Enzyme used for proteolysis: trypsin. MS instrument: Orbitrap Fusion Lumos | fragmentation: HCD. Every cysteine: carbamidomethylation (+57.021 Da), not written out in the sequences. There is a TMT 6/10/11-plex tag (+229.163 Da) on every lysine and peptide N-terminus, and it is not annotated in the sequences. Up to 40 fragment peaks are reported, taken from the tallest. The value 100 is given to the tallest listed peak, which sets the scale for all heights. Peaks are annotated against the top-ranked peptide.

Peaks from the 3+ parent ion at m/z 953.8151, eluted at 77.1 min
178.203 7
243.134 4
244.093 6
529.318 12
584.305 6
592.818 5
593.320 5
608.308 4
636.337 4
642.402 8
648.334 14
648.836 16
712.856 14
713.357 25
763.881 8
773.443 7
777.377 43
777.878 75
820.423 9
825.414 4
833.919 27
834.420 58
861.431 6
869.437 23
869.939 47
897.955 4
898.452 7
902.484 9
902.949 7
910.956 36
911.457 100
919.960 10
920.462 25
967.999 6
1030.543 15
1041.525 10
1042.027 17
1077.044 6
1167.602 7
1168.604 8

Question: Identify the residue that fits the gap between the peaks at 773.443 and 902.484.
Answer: Gap: 129.041 | Match: glutamate (E) | Residue mass: 129.043

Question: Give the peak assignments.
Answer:
b_11^2 M+1 777.878
b_13^2 M+1 869.939
b_11^2 777.377
b_14-H2O^2 910.956
b_12^2 833.919
b_13^2 869.437
b_9^2 M+1 648.836
b_7 1030.543
b_10^2 712.856
b_9^2 648.334
b_3 529.318
b_14^2 919.960
b_6 902.484
b_4 642.402
b_8 M+1 1168.604
b_5 773.443
b_8 1167.602
b_15-NH3^2 967.999
internal DAG 244.093
b_8^2 584.305
internal EL 243.134

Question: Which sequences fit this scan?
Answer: LADLMEQHQEELATIEALDAGAVY
Estimated confidence: secure